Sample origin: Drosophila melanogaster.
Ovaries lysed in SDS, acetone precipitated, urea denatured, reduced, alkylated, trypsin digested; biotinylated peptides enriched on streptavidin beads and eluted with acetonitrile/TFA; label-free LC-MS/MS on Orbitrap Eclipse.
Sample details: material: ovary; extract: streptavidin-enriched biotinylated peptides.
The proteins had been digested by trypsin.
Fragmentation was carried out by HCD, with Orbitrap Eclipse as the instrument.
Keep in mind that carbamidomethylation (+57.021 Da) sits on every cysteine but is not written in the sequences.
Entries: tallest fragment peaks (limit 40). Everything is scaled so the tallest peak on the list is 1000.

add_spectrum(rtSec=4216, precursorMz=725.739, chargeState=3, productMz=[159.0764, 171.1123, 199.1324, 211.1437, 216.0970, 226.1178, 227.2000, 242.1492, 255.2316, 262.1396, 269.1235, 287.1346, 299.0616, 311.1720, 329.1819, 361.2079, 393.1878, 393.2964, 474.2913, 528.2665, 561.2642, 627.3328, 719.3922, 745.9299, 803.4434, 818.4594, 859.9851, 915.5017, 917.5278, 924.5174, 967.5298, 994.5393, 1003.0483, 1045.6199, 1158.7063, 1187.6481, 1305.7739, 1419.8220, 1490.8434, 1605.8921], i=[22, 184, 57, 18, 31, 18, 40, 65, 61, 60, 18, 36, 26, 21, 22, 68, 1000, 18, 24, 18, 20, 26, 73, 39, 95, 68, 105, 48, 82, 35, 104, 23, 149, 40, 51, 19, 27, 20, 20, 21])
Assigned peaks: y2 +DK = 262.14, y3 +V = 361.21, y4 +I = 474.29, y7 +SSA = 719.39, y8 +V = 818.46, y9 +V = 917.53, y10 +K = 1045.62, y11 +L = 1158.71, y12 +F = 1305.77, y13 +N = 1419.82, y14 +A = 1490.84, y14^2 = 745.93, y15 +D = 1605.89, y15^2 = 803.44, y16^2 +L = 859.99, y18^2 +SQ = 967.53, y19^2 +A = 1003.05, b2 +AV = 171.11, b3 +A = 242.15, b4 +S = 329.18, y17-NH3^2 = 915.50, y19-NH3^2 = 994.54, b4-H2O = 311.17, internal-AS = 159.08, internal-SQ = 216.10, internal-ASQ-H2O = 269.12, internal-ASQ = 287.13
Putative peptide: AVASQLDANFLKVVSSAIVDK
Match probability: 0.99
Other contenders: none
Modifications: none
Calculated mass: 2174.1947 Da
Share of listed intensity explained: 53%
Backbone bonds with an ion: 16 of 20
Precursor neutral mass: 2174.195 Da
Order not fixed by the main ion series: A1-V2, S15-A17, D20-K21